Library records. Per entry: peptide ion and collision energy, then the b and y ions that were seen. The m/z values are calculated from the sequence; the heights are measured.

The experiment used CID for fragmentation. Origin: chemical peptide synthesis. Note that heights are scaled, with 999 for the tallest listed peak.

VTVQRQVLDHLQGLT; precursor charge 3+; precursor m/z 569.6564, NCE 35
201.123 8 b2
233.150 3 y2
290.171 6 y3
292.679 1 b5²⁺
300.192 1 b3
356.709 5 b6²⁺
392.203 22 y7²⁺
406.243 18 b7²⁺
418.230 4 y4
428.250 4 b4
448.745 7 y8²⁺
462.785 12 b8²⁺
498.280 5 y9²⁺
531.314 9 y5
584.352 2 b5
588.828 4 b10²⁺
640.359 2 y11²⁺
645.370 28 b11²⁺
668.373 3 y6
704.389 9 y12²⁺
709.399 212 b12²⁺
712.410 5 b6
737.910 260 b13²⁺
753.923 39 y13²⁺
783.400 8 y7
794.452 999 b14²⁺
804.447 8 y14²⁺
811.478 5 b7
896.484 10 y8
924.562 2 b8
995.552 2 y9
1039.589 9 b9
1123.611 1 y10
1176.648 1 b10

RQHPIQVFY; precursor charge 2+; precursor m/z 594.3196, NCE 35
182.081 16 y1
285.167 38 b2
316.685 19 b5²⁺
329.150 172 y2
380.714 432 b6²⁺
422.226 299 b3
428.218 15 y3
430.248 999 b7²⁺
452.240 1 y7²⁺
503.783 916 b8²⁺
516.269 5 y8²⁺
519.279 10 b4
556.277 60 y4
632.363 181 b5
669.361 5 y5
760.421 173 b6
766.413 146 y6
859.490 304 b7
903.472 32 y7
1006.558 17 b8

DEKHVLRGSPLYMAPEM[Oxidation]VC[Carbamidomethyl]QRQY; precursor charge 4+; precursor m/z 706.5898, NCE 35
241.466 2 b6³⁺
245.077 16 b2
293.500 23 b7³⁺
305.153 7 b5²⁺
310.140 33 y2
312.507 5 b8³⁺
341.517 14 b9³⁺
373.172 7 b3
373.868 66 b10³⁺
377.669 29 y5²⁺
411.563 12 b11³⁺
427.203 27 y6²⁺
466.241 134 y3
468.257 41 b8²⁺
500.721 34 y7²⁺
509.598 35 b13³⁺
510.231 43 b4
533.277 202 b14³⁺
560.299 35 b10²⁺
565.242 15 y8²⁺
565.628 24 b15³⁺
594.299 122 y4
608.642 60 b16³⁺
609.299 95 b5
613.768 467 y9²⁺
616.841 243 b11²⁺
649.287 127 y10²⁺
657.654 378 b17³⁺
698.373 174 b12²⁺
714.807 32 y11²⁺
722.383 7 b6
739.020 25 y18³⁺
754.330 176 y5
763.893 267 b13²⁺
772.043 16 y19³⁺
796.339 19 y12²⁺
799.411 999 b14²⁺
847.938 20 b15²⁺
852.881 12 y13²⁺
853.398 80 y6
860.427 28 y21³⁺
878.484 15 b7
881.426 4 b22³⁺
901.407 13 y14²⁺
903.442 37 y22³⁺
912.459 165 b16²⁺
935.506 15 b8
944.923 8 y15²⁺
973.434 8 y16²⁺
985.977 207 b17²⁺
1000.434 25 y7
1022.538 7 b9
1035.511 100 b18²⁺
1051.484 6 y17²⁺
1119.591 2 b10
1129.476 10 y8
1157.561 1 y19²⁺
1179.556 3 b20²⁺
1226.529 38 y9
1232.675 4 b11
1257.606 3 b21²⁺
1290.138 1 y21²⁺
1297.566 3 y10
1321.635 1 b22²⁺
1354.659 1 y22²⁺
1395.738 1 b12
1428.607 1 y11
1526.778 1 b13
1597.816 2 b14

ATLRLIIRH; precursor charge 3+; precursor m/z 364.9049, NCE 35
156.077 65 y1
173.092 108 b2
213.135 36 y3²⁺
221.642 11 b4²⁺
269.677 38 y4²⁺
278.184 32 b5²⁺
286.176 2 b3
312.178 75 y2
326.219 48 y5²⁺
334.726 70 b6²⁺
391.268 6 b7²⁺
404.269 73 y6²⁺
425.262 357 y3
442.277 31 b4
460.811 999 y7²⁺
469.319 179 b8²⁺
511.335 386 y8²⁺
538.346 23 y4
555.361 72 b5
651.430 11 y5
668.445 25 b6
781.529 2 b7

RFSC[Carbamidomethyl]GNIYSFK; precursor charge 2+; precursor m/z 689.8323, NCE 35
294.181 296 y2
304.177 44 b2
329.184 2 y5²⁺
361.656 20 b6²⁺
381.213 478 y3
391.209 40 b3
418.198 88 b7²⁺
499.729 27 b8²⁺
538.247 1 y9²⁺
543.245 58 b9²⁺
544.277 472 y4
551.240 69 b4
608.261 80 b5
611.782 3 y10²⁺
616.779 22 b10²⁺
657.361 111 y5
722.304 394 b6
771.404 25 y6
828.425 54 y7
835.388 933 b7
988.456 37 y8
998.451 999 b8
1075.488 53 y9
1085.483 813 b9
1222.556 93 y10
1232.552 649 b10

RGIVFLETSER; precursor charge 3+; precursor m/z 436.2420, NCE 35
152.584 1 y2²⁺
164.111 1 b3²⁺
175.119 41 y1
196.100 2 y3²⁺
213.645 8 b4²⁺
214.130 4 b2
246.624 86 y4²⁺
304.162 70 y2
327.214 29 b3
343.721 594 b6²⁺
367.688 160 y6²⁺
391.194 203 y3
426.282 372 b4
441.222 20 y7²⁺
458.766 192 b8²⁺
490.756 2 y8²⁺
492.241 421 y4
502.282 40 b9²⁺
566.803 9 b10²⁺
573.351 999 b5
621.284 312 y5
686.435 269 b6
734.368 29 y6
815.477 61 b7
881.436 2 y7
916.525 1 b8
980.505 1 y8
1093.589 1 y9

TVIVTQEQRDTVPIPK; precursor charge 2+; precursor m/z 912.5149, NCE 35
314.207 27 b3
357.250 8 y3
413.276 19 b4
454.302 367 y4
463.277 4 y8²⁺
514.324 12 b5
527.306 9 y9²⁺
528.296 7 b9²⁺
553.371 29 y5
585.809 17 b10²⁺
636.333 78 b11²⁺
642.382 7 b6
654.419 136 y6
685.867 19 b12²⁺
706.381 40 y12²⁺
734.394 22 b13²⁺
755.915 42 y13²⁺
769.445 47 y7
771.425 13 b7
790.936 5 b14²⁺
812.457 36 y14²⁺
839.462 24 b15²⁺
861.991 13 y15²⁺
899.483 2 b8
925.547 26 y8
1053.605 54 y9
1055.584 45 b9
1170.611 289 b10
1182.648 49 y10
1271.659 85 b11
1310.706 25 y11
1370.727 999 b12
1411.754 34 y12
1467.780 8 b13
1510.822 15 y13
1580.864 736 b14
1623.906 1 y14
1677.917 2 b15

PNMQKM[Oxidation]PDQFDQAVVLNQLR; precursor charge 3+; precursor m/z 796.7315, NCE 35
288.203 29 y2
300.152 8 b5²⁺
322.198 10 y5²⁺
343.143 64 b3
371.732 14 y6²⁺
373.670 11 b6²⁺
416.262 83 y3
421.266 15 y7²⁺
422.196 2 b7²⁺
471.202 155 b4
479.710 54 b8²⁺
530.305 525 y4
543.739 25 b9²⁺
599.297 188 b5
617.273 97 b10²⁺
643.389 708 y5
674.787 429 b11²⁺
715.891 48 y12²⁺
738.816 178 b12²⁺
742.457 999 y6
746.332 214 b6
773.405 37 y13²⁺
774.334 377 b13²⁺
821.931 195 y14²⁺
823.869 316 b14²⁺
841.525 699 y7
843.385 145 b7
895.449 112 y15²⁺
912.562 363 y8
929.945 73 b16²⁺
958.412 79 b8
959.496 177 y16²⁺
986.966 32 b17²⁺
1023.525 161 y17²⁺
1040.621 266 y9
1050.996 96 b18²⁺
1086.471 75 b9
1089.046 80 y18²⁺
1155.648 134 y10
1233.539 24 b10
1302.716 38 y11
1348.566 30 b11
1430.775 18 y12
1545.802 4 y13
1642.855 16 y14
1789.890 3 y15

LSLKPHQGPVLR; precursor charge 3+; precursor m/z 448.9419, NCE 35
175.119 59 y1
201.123 147 b2
221.655 2 b4²⁺
242.666 90 y4²⁺
270.181 3 b5²⁺
271.176 10 y5²⁺
288.203 144 y2
314.207 9 b3
335.206 131 y6²⁺
338.711 82 b6²⁺
387.271 45 y3
402.740 491 b7²⁺
403.735 160 y7²⁺
431.251 347 b8²⁺
442.302 30 b4
452.262 139 y8²⁺
484.324 346 y4
516.309 559 y9²⁺
529.311 31 b10²⁺
539.355 3 b5
541.346 799 y5
572.851 707 y10²⁺
585.853 64 b11²⁺
616.367 999 y11²⁺
669.404 231 y6
676.414 450 b6
804.473 5 b7
806.463 39 y7
861.494 9 b8
903.516 168 y8
958.547 1 b9
1031.611 1 y9
1057.615 4 b10

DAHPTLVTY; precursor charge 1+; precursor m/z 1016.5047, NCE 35
283.129 1 y2
324.130 96 b3
382.197 4 y3
421.183 11 b4
495.281 8 y4
522.231 65 b5
596.329 10 y5
635.315 299 b6
693.382 416 y6
734.383 999 b7
830.441 140 y7
835.431 320 b8
901.478 81 y8

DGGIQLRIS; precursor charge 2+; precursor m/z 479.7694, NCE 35
173.056 24 b2
219.134 118 y2
230.077 178 b3
308.692 24 y5²⁺
343.161 372 b4
365.235 56 y6²⁺
370.706 204 b7²⁺
375.235 303 y3
393.745 48 y7²⁺
422.256 17 y8²⁺
427.248 698 b8²⁺
471.220 206 b5
488.319 371 y4
584.304 161 b6
616.378 999 y5
729.462 49 y6
740.405 394 b7
786.483 25 y7
843.505 1 y8
853.489 139 b8

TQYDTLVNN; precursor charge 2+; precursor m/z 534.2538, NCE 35
230.114 145 b2
247.104 416 y2
346.172 306 y3
393.177 30 b3
459.256 277 y4
508.204 250 b4
560.304 101 y5
609.251 270 b5
675.331 30 y6
722.336 505 b6
821.404 999 b7
838.394 66 y7
935.447 320 b8
966.453 3 y8

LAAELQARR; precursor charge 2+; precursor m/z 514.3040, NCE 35
175.119 583 y1
185.128 318 b2
256.166 158 b3
265.662 21 y4²⁺
322.204 866 y5²⁺
331.220 68 y2
385.208 492 b4
386.725 173 y6²⁺
402.257 134 y3
422.243 365 y7²⁺
427.248 64 b8²⁺
457.762 405 y8²⁺
498.292 155 b5
530.316 133 y4
626.351 626 b6
643.400 161 y5
697.388 96 b7
772.442 48 y6
843.480 63 y7
853.489 999 b8
914.517 29 y8

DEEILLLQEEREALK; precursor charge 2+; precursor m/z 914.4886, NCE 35
260.197 30 y2
331.234 70 y3
374.119 374 b3
460.277 72 y4
487.203 331 b4
558.306 38 y9²⁺
600.288 471 b5
614.848 147 y10²⁺
616.378 293 y5
671.390 243 y11²⁺
684.854 293 b11²⁺
713.372 485 b6
727.932 230 y12²⁺
745.420 307 y6
749.375 215 b12²⁺
784.894 80 b13²⁺
826.456 306 b7
841.436 89 b14²⁺
856.975 899 y14²⁺
874.463 562 y7
954.514 64 b8
1002.521 748 y8
1083.557 160 b9
1115.605 999 y9
1212.599 105 b10
1228.690 692 y10
1341.774 330 y11
1368.701 137 b11
1454.858 53 y12
1497.743 185 b12
1568.780 517 b13
1583.900 7 y13
1681.864 499 b14